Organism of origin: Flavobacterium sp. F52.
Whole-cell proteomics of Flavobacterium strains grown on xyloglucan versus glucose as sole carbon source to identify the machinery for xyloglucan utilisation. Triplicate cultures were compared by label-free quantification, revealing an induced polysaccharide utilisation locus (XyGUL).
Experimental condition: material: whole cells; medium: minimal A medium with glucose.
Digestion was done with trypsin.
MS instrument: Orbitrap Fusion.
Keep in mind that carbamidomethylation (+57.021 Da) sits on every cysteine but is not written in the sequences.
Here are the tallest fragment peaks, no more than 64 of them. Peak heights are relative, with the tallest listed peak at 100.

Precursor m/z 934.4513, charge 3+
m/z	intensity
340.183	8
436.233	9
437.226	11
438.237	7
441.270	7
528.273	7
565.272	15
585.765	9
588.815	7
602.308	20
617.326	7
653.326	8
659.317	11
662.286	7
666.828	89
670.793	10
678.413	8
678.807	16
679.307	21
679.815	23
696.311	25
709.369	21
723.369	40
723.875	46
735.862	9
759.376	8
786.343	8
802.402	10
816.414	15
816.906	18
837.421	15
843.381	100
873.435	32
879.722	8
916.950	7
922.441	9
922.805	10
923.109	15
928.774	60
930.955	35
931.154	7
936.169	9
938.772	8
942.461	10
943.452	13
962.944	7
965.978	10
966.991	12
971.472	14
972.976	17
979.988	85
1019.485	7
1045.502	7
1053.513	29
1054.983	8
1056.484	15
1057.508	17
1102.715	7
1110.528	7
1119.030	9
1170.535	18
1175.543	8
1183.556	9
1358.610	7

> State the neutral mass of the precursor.
From (m/z − 1.00728) × 3 we get 2800.332 Da.

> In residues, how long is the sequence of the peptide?
Residues: 23.

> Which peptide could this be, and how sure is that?
#1 SLVNNDHPQVVEIWNNVFMEFNR, probability 99%

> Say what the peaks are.
843.38 y6
666.83 b12^2
979.99 b17^2
928.77 prec-NH3^3
723.88 b13^2 M+1
723.37 b13^2
873.44 b15^2
1053.51 b18^2
696.31 y5
679.31 y10^2 M+1
602.31 b11^2
1170.54 y9
678.81 y10^2
1056.48 y8
565.27 y4
816.41 b14^2
971.47 b17-NH3^2
942.46 y7
436.23 y3
585.77 y9^2
1119.03 b19^2
1183.56 b20^2
1110.53 b19-NH3^2
528.27 b5
441.27 VVEI internal

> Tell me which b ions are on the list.
b5, b11, b12, b13, b14, b15, b17, b18, b19 and b20.

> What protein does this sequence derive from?
Alanine--tRNA ligase (alaS, A0A444W134, Flavobacterium anhuiense), residues 197 to 219.

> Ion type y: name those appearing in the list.
y3, y4, y5, y6, y7, y8, y9 and y10.